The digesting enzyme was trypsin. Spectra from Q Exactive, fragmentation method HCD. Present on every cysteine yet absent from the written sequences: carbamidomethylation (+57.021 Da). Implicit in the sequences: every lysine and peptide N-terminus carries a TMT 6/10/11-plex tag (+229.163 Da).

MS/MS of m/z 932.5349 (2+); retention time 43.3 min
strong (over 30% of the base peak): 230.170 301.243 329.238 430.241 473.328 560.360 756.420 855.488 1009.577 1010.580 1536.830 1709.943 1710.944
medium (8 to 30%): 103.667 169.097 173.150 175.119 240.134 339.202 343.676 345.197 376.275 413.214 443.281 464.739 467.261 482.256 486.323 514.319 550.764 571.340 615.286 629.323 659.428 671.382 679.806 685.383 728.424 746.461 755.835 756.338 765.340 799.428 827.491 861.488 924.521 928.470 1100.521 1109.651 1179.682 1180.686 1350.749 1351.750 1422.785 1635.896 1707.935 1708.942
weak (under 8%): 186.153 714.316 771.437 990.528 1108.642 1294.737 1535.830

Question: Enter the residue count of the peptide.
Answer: A total of 18 residues.

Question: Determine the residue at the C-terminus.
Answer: R (arginine).

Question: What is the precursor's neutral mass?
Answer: 1863.055 Da. Working: subtract the proton mass 1.00728 from the m/z, then multiply by 2.

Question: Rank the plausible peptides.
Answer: VNAGNAVPAAVGAIPASR
Confidence in the match: almost certain

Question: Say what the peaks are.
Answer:
mz,ion
175.119,y1
230.170,cleaved tag
240.134,internal-PAA
301.243,a1
329.238,b1
339.202,internal-AVPA
413.214,y4-17
430.241,y4
443.281,b2
467.261,internal-PAAVGA
486.323,a3
514.319,b3
571.340,b4
671.382,y7
685.383,b5
728.424,a6
756.420,b6
827.491,a7
855.488,b7
1009.577,y11
1108.642,y12
1179.682,y13
1180.686,y13 M+1
1350.749,y15
1535.830,y17
Probably co-isolated: DHFGLEGDEESTM(+15.99)LEDSVSPK (3+), giving y1 376.275, y2 473.328, b2 482.256, y3 560.360, b3 629.323, y4 659.428, y5 746.461, b5 799.428, y6 861.488, b6 928.470, y7 990.528, b8 1100.521